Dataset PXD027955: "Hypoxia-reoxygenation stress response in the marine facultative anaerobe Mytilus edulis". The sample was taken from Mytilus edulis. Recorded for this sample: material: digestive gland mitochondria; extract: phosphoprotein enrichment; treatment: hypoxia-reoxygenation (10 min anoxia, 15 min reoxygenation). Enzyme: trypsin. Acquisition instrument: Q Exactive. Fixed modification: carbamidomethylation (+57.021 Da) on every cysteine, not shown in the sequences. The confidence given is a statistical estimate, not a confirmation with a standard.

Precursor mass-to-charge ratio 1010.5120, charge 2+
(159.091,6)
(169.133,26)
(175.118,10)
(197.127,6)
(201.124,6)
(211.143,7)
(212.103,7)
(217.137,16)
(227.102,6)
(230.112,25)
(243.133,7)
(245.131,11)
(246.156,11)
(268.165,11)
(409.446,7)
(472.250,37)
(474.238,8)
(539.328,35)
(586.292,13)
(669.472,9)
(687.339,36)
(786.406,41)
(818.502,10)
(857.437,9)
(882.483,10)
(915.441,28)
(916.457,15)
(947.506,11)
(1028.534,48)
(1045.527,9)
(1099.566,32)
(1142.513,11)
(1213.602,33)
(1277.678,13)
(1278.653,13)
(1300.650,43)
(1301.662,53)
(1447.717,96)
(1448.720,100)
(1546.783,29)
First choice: LMTQVFSNALEVTNPEAR, probability 99%
Formula: C87H142N24O29S
Matched intensity: 77%
Backbone bonds with an ion: 14 of 17
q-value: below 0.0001
Protein: Uncharacterized protein (MEDL_62771, A0A8S3V8T9)
Location: 293-310
Taxon: Mytilus edulis
Order taken from the database: L1-M2, T3-Q4, P15-E16
Ions assigned:
1448.72 y13 iso1
1447.72 y13
1301.66 y12 iso1
1028.53 y9
1300.65 y12
786.41 y7
472.25 y4
687.34 y6
1213.60 y11
1099.57 y10
1546.78 y14
915.44 y8
230.11 TQ internal
217.14 a2
586.29 y5
246.16 y2
245.13 b2
175.12 y1
474.24 b4
243.13 LE internal
212.10 NP internal
201.12 VT internal
227.10 PE internal